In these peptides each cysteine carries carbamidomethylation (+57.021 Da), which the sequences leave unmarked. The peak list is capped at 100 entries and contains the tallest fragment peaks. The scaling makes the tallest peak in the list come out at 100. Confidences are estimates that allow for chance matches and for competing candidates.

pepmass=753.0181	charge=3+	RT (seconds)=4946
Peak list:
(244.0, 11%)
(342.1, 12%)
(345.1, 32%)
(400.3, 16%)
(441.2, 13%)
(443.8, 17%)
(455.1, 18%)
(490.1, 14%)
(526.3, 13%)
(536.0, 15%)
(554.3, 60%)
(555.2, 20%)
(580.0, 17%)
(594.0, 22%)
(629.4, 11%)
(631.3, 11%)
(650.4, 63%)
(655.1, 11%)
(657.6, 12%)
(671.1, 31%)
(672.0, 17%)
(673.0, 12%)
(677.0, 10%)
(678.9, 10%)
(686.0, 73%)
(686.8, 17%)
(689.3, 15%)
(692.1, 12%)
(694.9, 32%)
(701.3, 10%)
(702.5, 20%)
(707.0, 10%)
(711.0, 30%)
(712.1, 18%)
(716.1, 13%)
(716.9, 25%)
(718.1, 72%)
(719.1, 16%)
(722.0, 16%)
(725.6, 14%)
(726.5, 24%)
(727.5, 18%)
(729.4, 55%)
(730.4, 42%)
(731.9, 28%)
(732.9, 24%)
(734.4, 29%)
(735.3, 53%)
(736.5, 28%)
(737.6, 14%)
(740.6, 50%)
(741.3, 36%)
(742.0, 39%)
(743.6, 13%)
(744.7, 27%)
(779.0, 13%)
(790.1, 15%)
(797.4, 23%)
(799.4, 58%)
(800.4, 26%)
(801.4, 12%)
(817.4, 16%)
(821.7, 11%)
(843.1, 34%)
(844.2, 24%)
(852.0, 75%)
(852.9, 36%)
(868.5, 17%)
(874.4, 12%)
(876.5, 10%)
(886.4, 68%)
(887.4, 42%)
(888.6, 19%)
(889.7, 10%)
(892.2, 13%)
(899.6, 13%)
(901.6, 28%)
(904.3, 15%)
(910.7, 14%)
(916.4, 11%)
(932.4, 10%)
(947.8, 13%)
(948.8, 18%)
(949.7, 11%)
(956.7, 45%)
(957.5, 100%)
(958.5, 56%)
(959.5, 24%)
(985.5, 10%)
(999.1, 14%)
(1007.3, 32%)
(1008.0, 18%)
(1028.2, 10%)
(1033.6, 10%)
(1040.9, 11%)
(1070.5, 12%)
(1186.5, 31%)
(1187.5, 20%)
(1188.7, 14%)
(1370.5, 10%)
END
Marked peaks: no assignments
Candidates, best first: none found
Measured neutral mass: 2256.032 Da

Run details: Proteins were subjected to digestion with trypsin. Fragmented by CID. Fragments were measured at unit resolution, so match them within 0.5 m/z.